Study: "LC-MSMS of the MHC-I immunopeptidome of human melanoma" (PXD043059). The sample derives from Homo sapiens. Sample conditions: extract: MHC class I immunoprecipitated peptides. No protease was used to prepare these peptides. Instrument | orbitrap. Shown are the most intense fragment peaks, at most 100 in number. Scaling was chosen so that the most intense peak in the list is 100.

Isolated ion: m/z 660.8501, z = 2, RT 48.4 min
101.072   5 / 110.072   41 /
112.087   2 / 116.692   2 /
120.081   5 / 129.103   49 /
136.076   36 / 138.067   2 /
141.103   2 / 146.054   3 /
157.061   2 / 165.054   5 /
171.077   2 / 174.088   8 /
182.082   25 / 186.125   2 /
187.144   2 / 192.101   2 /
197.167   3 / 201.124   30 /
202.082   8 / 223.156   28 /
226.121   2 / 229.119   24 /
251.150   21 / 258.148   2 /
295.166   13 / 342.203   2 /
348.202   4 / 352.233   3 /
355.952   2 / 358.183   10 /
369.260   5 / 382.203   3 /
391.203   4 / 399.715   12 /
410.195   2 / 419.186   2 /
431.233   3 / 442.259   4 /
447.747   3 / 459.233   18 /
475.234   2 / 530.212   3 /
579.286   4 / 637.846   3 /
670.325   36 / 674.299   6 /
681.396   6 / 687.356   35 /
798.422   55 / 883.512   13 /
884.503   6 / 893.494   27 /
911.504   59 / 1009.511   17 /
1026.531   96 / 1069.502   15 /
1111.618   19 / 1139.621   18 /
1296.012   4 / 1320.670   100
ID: NSRTPNKIDLY
Assignment confidence: 0.99
Alternatives: nothing close
Mods: none | From protein: Voltage-dependent calcium channel subunit alpha-2/delta-1 (CACNA2D1, P54289) | Taxon: Homo sapiens | Residues the ladder does not order: N1-S2, P5-N6
Fragment ions: Imm-R-NH3 at 112.087 | Imm-Y at 136.076 | a2 at 174.088 | y1 at 182.082 | internal ID-CO at 201.124 | b2 at 202.082 | internal ID at 229.119 | y2 at 295.166 | internal IDL at 342.203 | b3 at 358.183 | b7-NH3 2+ at 391.203 | b7 2+ at 399.715 | y3 at 410.195 | a4 at 431.233 | b8-NH3 2+ at 447.747 | b4 at 459.233 | b6 at 670.325 | internal PNKIDL at 681.396 | b7 at 798.422 | a8 at 883.512 | b8-H2O at 893.494 | b8 at 911.504 | b9-NH3 at 1009.511 | b9 at 1026.531 | a10 at 1111.618 | b10 at 1139.621